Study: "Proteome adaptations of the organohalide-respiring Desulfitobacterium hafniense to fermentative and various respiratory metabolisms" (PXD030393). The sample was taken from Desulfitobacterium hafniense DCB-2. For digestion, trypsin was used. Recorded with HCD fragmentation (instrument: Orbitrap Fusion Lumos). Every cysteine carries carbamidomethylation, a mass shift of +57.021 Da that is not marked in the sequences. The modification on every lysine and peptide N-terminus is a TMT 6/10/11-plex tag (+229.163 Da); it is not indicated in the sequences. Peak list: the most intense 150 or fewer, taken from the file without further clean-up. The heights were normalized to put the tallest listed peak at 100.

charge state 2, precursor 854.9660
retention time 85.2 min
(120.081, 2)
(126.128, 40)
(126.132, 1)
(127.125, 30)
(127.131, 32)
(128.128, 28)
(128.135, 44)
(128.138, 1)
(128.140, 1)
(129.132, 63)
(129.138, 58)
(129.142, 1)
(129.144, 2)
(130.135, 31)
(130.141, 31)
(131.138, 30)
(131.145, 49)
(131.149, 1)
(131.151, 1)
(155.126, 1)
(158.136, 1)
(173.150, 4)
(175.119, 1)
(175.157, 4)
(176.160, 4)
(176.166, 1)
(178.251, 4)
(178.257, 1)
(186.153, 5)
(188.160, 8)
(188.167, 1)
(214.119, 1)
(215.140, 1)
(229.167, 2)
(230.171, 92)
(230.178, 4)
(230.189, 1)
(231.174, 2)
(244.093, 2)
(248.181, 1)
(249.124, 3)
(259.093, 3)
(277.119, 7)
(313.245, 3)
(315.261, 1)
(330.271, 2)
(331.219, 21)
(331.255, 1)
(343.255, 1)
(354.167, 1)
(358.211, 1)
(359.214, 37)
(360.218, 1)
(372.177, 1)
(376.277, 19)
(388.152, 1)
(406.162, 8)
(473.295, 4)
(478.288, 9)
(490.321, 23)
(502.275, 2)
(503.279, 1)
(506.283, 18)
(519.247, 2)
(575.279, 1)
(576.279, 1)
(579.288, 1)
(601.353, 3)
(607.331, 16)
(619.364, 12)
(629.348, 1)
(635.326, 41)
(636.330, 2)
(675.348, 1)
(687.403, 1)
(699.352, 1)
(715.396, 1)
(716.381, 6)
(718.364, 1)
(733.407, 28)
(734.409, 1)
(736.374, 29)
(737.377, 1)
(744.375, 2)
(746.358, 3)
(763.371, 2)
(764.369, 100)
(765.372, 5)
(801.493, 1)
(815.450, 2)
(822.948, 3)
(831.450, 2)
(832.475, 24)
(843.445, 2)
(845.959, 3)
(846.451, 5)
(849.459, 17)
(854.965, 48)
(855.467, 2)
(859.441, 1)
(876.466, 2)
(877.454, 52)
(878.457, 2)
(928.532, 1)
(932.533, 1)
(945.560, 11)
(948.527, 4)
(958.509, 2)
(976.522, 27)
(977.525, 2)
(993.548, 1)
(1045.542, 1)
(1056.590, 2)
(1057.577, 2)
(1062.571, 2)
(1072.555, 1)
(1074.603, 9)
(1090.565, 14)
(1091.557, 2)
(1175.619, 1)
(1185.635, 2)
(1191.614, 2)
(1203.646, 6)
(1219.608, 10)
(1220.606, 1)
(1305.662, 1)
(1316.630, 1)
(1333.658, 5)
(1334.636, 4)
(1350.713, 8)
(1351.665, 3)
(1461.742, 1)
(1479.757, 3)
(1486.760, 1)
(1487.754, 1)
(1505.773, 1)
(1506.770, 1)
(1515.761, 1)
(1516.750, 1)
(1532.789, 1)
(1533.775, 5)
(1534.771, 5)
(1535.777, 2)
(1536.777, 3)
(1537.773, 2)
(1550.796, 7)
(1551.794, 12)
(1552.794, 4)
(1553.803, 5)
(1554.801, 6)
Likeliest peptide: EFEEIVNENK
Estimated probability: 99%
Mods: only the fixed ones | Molecular formula: C70[13C]8H123N15[15N]2O25 | Theoretical neutral mass: 1707.9085 Da | Precursor mass error: +5.2 ppm | Backbone bonds with an ion: 9 of 9 | Organism: Desulfitobacterium hafniense | Neutral mass: 1707.917 Da | Order not fixed by the main ion series: none
Annotated peaks:
764.369,b4
230.171,tag ion
129.132,tag reporter
129.138,tag reporter
877.454,b5
131.145,tag reporter
854.965,precursor^2+
128.135,tag reporter
635.326,b3
126.128,tag reporter
359.214,b1
127.131,tag reporter
130.141,tag reporter
130.135,tag reporter
131.138,tag reporter
127.125,tag reporter
736.374,a4
128.128,tag reporter
733.407,y4
976.522,b6
832.475,y5
490.321,y2
331.219,a1
376.277,y1
506.283,b2
849.459,a5
607.331,a3
1090.565,b7
619.364,y3
945.560,y6
1219.608,b8
478.288,a2
1074.603,y7
1350.713,y9
406.162,FEE internal
277.119,FE internal
1203.646,y8
716.381,y4-17
846.451,precursor-17^2+
1333.658,b9
765.372,b4 M+1
473.295,y2-17
948.527,a6
845.959,precursor-18^2+
601.353,y3-18
249.124,FE-28 internal
746.358,b4-18
259.093,EE internal
815.450,y5-17
1062.571,a7
519.247,FEEI internal
244.093,NE internal
878.457,b5 M+1
1191.614,a8
855.467,precursor^2+ M+1
231.174,tag ion M+1
636.330,b3 M+1
1056.590,y7-18
1185.635,y8-18
1057.577,y7-17
958.509,b6-18
120.081,imm. F
977.525,b6 M+1
129.144,tag reporter
859.441,b5-18
129.142,tag reporter
372.177,EEI internal
928.532,y6-17
131.149,tag reporter
715.396,y4-18
388.152,FEE-18 internal
128.138,tag reporter
1220.606,b8 M+1
214.119,VN internal
1316.630,b9-17
737.377,a4 M+1
1072.555,b7-18
128.140,tag reporter
131.151,tag reporter
1305.662,a9
360.218,b1 M+1
354.167,EEI-18 internal
734.409,y4 M+1
126.132,tag reporter